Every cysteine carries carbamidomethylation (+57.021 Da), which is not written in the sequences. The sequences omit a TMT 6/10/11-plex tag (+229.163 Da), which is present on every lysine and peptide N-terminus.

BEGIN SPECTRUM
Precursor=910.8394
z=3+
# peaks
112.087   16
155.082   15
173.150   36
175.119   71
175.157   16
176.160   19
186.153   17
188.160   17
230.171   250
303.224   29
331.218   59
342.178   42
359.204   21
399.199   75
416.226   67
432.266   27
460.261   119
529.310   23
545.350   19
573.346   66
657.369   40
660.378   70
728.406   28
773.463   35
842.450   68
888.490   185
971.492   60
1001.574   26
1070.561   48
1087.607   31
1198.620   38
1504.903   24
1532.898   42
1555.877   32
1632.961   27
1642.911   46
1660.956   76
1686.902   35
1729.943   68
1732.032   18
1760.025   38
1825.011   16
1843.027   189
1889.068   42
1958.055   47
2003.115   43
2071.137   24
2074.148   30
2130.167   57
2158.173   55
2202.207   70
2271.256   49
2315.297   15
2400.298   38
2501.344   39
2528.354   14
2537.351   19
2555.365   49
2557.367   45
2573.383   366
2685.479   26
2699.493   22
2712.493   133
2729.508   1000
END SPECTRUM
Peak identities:
  230.17 tag ion
  1843.03 y(16)
  888.49 b(6)
  460.26 b(2)
  1660.96 b(11)
  399.20 y(4)-NH3
  175.12 y(1)
  660.38 b(4)
  2202.21 b(17)
  1729.94 y(15)
  842.45 y(9)
  416.23 y(4)
  573.35 b(3)
  971.49 y(10)
  331.22 b(1)
  2158.17 y(19)
  2271.26 y(20)
  1070.56 y(11)
  1958.06 y(17)
  1642.91 y(14)
  2003.12 b(14)
  1889.07 b(13)
  1532.90 b(10)
  342.18 y(3)-NH3
  657.37 y(7)
  2400.30 y(21)
  1198.62 y(12)
  1760.03 b(12)
  773.46 b(5)
  1555.88 y(13)
  2074.15 b(15)
  303.22 a(1)
  728.41 y(8)
  432.27 a(2)
  1632.96 a(11)
  1001.57 b(7)
  1504.90 a(10)
  2071.14 y(18)
  529.31 y(5)
  359.20 y(3)
  545.35 a(3)
  1732.03 a(12)
  1825.01 y(16)-H2O
  112.09 R-NH3 immonium
  2315.30 b(18)
  155.08 internal GP
First choice: TELSIDISSKQVENAGAIGPSR - 0.99
Mods: only the fixed ones | Formula: C111[13C]8H202N30[15N]2O40 | Theoretical neutral mass: 2729.4965 Da | Matched intensity: 56% | Backbone bonds with an ion: 19 of 21 | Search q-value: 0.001 | Protein: Septin-9 (SEPTIN9, Q9UHD8) | Protein positions: 108-129 | Species: Homo sapiens | Precursor neutral mass: 2729.496 Da

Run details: This one is from Homo sapiens. Sample details: strain: iPSC line with NKX2-1 GFP and SFTPC tdTomato reporters; material: iPSC-derived alveolar epithelial type 2 cells; genotype: doxycycline-inducible KRAS G12D in AAVS1; extract: whole proteome; tmt mix: doxycycline vs vehicle. Enzyme: trypsin. Data were collected on Q Exactive HF-X. The peak lists were processed by MaxQuant, which moves fragments of known charge to their 1+ m/z.